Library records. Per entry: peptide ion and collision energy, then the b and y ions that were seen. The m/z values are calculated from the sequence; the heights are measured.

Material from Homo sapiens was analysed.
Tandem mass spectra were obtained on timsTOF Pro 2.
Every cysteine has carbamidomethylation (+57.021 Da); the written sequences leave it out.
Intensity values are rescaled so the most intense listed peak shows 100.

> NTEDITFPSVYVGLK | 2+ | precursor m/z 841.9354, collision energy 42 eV
peak 345.140 / 25 [b3]
peak 416.287 / 21 [y4]
peak 460.167 / 50 [b4]
peak 573.251 / 38 [b5]
peak 579.350 / 17 [y5]
peak 674.299 / 30 [b6]
peak 678.419 / 16 [y6]
peak 765.451 / 16 [y7]
peak 821.368 / 8 [b7]
peak 862.503 / 100 [y8]
peak 1005.452 / 15 [b9]
peak 1009.572 / 26 [y9]
peak 1110.619 / 31 [y10]
peak 1223.703 / 28 [y11]
peak 1338.730 / 20 [y12]
peak 1467.773 / 8 [y13]

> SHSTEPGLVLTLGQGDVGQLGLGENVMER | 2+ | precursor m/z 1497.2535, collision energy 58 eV
peak 534.270 / 100 [y4]
peak 908.447 / 49 [b9]
peak 1021.531 / 55 [b10]
peak 1401.715 / 9 [y13]
peak 1420.743 / 7 [b14]
peak 1573.764 / 63 [y15]

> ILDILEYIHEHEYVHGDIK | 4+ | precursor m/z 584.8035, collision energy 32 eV
peak 260.197 / 45 [y2]
peak 375.224 / 65 [y3]
peak 432.245 / 78 [y4]
peak 455.286 / 69 [b4]
peak 549.272 / 93 [y9 2+]
peak 569.304 / 52 [y5]
peak 668.373 / 43 [y6]
peak 682.323 / 72 [y11 2+]
peak 697.413 / 57 [b6]
peak 738.865 / 71 [y12 2+]
peak 753.385 / 74 [b12 2+]
peak 820.397 / 52 [y13 2+]
peak 831.436 / 81 [y7]
peak 884.918 / 51 [y14 2+]
peak 941.460 / 69 [y15 2+]
peak 960.479 / 60 [y8]
peak 998.002 / 100 [y16 2+]
peak 1055.516 / 52 [y17 2+]
peak 1097.537 / 59 [y9]
peak 1226.580 / 47 [y10]
peak 1363.639 / 72 [y11]
peak 1476.723 / 16 [y12]

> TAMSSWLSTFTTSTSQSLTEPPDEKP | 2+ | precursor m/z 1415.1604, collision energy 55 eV
peak 682.341 / 100 [y6]
peak 777.360 / 39 [b7]
peak 811.383 / 13 [y7]
peak 864.392 / 41 [b8]
peak 1025.515 / 24 [y9]
peak 1112.547 / 20 [y10]
peak 1213.556 / 25 [b11]
peak 1616.765 / 14 [y15]

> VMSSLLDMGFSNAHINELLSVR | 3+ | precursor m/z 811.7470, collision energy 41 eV
peak 361.219 / 86 [y3]
peak 474.303 / 40 [y4]
peak 587.388 / 39 [y5]
peak 631.348 / 100 [b6]
peak 676.868 / 87 [y12 2+]
peak 716.430 / 71 [y6]
peak 802.384 / 72 [b15 2+]
peak 830.473 / 59 [y7]
peak 901.946 / 62 [y16 2+]
peak 943.557 / 78 [y8]
peak 958.488 / 86 [y17 2+]
peak 980.469 / 62 [b18 2+]
peak 1058.546 / 83 [y19 2+]
peak 1080.527 / 58 [b20 2+]
peak 1102.062 / 82 [y20 2+]
peak 1265.696 / 45 [y11]

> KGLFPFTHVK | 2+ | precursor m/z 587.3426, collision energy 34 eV
peak 383.240 / 34 [y3]
peak 484.288 / 35 [y4]
peak 728.409 / 100 [y6]
peak 791.445 / 47 [b7]
peak 875.477 / 32 [y7]
peak 928.504 / 35 [b8]
peak 988.561 / 51 [y8]
peak 1045.583 / 26 [y9]